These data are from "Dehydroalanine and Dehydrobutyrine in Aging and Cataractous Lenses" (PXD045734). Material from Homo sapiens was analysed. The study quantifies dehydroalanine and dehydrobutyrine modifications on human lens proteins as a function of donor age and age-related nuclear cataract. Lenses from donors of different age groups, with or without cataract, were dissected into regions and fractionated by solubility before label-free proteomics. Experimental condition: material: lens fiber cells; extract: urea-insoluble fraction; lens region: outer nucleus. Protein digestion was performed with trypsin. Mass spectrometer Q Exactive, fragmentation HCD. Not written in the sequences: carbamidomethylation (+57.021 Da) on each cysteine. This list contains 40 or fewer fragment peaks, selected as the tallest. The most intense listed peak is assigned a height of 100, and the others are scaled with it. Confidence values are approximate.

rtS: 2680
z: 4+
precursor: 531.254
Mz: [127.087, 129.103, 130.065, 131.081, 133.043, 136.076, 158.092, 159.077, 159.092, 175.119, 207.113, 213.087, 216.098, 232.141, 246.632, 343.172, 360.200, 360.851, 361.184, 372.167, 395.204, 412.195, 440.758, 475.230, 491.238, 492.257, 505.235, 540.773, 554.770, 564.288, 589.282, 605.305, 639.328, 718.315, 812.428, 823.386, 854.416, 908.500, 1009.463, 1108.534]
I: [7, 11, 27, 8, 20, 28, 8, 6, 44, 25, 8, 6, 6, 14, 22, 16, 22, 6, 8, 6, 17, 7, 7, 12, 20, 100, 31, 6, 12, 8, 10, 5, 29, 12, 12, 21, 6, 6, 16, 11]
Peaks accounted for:
175.119: y1 +R
395.204: y3 +GY
492.257: y4 +P
246.632: y4(2+)
639.328: y5 +F
854.416: y7 +SQ
372.167: b3 +SFH
823.386: b8
412.195: b8(2+)
1009.463: b9 +W
505.235: b9(2+)
1108.534: b10 +V
554.770: b10(2+)
158.092: y1-NH3
475.230: y4-NH3
207.113: a2
216.098: int(SQ)
133.043: Imm-C(cam)
136.076: Imm-Y
159.092: Imm-W
Hits:
1. SFHVHSGAWVCSQFPGYR [0.99]
Chemical formula: C97H132N28O25S
Theoretical neutral mass: 2120.9639 Da
Backbone bonds with an ion: 9 of 17
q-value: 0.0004
Neutral mass: 2120.987 Da
Specificity: one end was not made by the enzyme